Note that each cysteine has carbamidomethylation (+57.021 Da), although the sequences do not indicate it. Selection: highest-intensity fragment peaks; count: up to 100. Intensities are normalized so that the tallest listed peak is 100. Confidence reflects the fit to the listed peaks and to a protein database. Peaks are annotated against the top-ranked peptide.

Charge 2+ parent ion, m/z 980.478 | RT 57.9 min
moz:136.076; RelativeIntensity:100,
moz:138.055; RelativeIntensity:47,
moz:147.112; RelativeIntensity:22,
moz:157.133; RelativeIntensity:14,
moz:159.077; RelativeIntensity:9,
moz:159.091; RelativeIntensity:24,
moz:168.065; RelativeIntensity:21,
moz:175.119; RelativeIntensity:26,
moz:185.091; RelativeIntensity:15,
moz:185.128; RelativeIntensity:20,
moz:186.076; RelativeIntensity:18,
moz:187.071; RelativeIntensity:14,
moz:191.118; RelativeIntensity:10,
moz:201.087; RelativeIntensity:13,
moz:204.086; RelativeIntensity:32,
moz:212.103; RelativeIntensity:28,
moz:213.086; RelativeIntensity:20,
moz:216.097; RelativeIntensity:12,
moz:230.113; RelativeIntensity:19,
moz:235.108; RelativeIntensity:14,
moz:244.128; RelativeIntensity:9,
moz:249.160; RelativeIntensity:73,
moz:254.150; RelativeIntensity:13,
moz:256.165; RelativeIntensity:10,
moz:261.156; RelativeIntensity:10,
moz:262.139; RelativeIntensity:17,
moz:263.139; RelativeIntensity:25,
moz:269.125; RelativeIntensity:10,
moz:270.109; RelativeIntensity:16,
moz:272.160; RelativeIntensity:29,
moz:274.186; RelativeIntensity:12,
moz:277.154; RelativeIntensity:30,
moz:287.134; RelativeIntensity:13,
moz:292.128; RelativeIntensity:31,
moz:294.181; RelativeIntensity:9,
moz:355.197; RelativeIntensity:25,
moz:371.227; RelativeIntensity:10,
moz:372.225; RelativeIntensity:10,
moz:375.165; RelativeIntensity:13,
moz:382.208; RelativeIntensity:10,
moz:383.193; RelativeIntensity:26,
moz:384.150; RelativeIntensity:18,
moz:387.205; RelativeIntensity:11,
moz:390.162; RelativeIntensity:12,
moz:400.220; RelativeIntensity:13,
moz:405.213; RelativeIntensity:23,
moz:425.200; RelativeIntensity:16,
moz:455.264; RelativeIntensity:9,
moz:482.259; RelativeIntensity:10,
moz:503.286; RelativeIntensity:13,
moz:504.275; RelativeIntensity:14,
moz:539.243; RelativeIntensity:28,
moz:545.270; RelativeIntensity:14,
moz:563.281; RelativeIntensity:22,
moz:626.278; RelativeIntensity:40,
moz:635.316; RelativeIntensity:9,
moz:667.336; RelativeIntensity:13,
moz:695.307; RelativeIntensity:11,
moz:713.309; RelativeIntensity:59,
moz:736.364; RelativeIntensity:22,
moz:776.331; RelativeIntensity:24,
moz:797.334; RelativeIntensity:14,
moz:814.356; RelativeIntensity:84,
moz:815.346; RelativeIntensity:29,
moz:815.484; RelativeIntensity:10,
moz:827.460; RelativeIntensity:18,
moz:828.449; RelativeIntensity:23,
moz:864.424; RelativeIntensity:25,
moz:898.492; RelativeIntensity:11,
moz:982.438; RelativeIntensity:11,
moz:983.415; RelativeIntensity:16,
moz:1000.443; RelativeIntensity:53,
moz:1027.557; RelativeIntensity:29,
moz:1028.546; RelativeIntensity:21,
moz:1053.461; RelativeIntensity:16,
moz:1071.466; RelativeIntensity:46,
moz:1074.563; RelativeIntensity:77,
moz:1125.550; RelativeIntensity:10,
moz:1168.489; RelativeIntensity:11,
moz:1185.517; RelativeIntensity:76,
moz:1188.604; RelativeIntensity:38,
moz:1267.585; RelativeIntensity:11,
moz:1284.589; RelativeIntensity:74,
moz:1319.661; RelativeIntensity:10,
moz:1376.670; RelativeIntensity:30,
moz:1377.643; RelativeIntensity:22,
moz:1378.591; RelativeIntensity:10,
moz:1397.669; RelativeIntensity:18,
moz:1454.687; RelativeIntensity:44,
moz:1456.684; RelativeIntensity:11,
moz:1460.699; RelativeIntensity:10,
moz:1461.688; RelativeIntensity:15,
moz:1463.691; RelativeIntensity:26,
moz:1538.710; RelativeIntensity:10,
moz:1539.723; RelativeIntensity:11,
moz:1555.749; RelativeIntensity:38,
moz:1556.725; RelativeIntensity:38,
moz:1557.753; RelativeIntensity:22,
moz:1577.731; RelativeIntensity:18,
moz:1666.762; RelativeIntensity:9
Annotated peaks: 136.076: Y immonium; 814.356: y7; 1185.517: y10; 1284.589: y11; 249.160: a2; 713.309: y6; 1000.443: y8; 1071.466: y9; 1454.687: y13; 626.278: y5; 1555.749: y14; 292.128: internal YQ; 277.154: b2; 272.160: internal TGI; 539.243: y4; 212.103: internal QT-H2O; 159.091: W immonium; 405.213: b3; 563.281: b5; 147.112: y1; 230.113: internal QT; 1397.669: y12; 262.139: y2; 983.415: y8-NH3; 1053.461: y9-H2O; 425.200: y3; 545.270: b5-H2O; 797.334: y7-NH3; 400.220: internal QTGI; 287.134: internal QTG; 254.150: internal TGI-H2O; 375.165: internal WTS; 390.162: internal TSSN; 1539.723: y14-NH3 M+1; 1168.489: y10-NH3; 695.307: y6-H2O; 387.205: b3-H2O; 1538.710: y14-NH3; 269.125: internal QTG-H2O; 371.227: internal TGIV; 244.128: y2-H2O; 1666.762: y15-NH3; 159.077: internal TG
Matches: {"LYQTGIVNAWTSSNYDK": "secure"}
Formula: C88H130N22O29 | Intensity explained: 53% | Measured neutral mass: 1958.941 Da | Order taken from the database: L1-Y2

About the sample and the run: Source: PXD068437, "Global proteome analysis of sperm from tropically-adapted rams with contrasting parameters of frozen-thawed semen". The sample was obtained from Ovis aries. Recorded for this sample: strain: hair sheep. Enzyme: trypsin. Note that the instrument was Q Exactive Plus.